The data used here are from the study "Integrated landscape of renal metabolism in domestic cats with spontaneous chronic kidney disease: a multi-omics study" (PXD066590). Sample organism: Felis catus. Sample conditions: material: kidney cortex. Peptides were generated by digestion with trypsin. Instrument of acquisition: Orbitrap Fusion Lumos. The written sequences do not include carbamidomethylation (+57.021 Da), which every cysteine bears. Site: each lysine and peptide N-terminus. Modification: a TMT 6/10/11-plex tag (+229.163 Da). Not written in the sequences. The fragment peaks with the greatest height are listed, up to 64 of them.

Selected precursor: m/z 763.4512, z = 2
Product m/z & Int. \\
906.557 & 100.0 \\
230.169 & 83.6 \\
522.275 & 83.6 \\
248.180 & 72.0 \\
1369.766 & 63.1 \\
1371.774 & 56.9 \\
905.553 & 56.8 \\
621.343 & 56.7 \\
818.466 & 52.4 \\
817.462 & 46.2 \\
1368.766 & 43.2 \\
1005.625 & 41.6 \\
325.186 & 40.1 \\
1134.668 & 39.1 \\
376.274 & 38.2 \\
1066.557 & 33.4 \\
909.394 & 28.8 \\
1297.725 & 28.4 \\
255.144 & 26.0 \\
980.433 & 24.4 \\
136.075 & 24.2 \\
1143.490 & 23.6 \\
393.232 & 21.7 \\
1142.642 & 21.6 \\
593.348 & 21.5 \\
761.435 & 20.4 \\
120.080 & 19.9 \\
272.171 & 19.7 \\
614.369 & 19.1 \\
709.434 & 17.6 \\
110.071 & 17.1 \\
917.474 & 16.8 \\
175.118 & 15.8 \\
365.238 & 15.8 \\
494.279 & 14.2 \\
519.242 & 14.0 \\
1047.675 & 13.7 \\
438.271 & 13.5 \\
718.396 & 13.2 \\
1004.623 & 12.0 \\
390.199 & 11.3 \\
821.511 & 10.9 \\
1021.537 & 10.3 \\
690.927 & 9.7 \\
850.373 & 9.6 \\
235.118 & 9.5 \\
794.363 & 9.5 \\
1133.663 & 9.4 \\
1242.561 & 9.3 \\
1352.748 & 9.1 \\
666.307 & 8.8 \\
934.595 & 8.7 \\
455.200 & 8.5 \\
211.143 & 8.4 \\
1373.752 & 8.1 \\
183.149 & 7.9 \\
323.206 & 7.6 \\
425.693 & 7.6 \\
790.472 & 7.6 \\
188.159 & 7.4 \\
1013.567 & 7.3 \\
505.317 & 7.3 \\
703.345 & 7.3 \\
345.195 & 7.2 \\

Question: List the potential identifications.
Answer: YEVPVPLNIPR
Chance of being right: 0.99

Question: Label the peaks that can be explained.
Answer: 230.169 (cleaved tag), 522.275 (b2), 905.553 (y8), 621.343 (b3), 817.462 (b5), 325.186 (internal PLN), 255.144 (y2-NH3), 136.075 (imm(Y)), 393.232 (b1), 593.348 (a3), 272.171 (y2), 709.434 (y6), 175.118 (y1), 365.238 (a1), 494.279 (a2), 438.271 (internal PLNI), 718.396 (b4), 1004.623 (y9), 1133.663 (y10)

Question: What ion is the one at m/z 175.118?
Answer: The identity of the m/z 175.118 peak is y1: the last residue (R), charge 1+.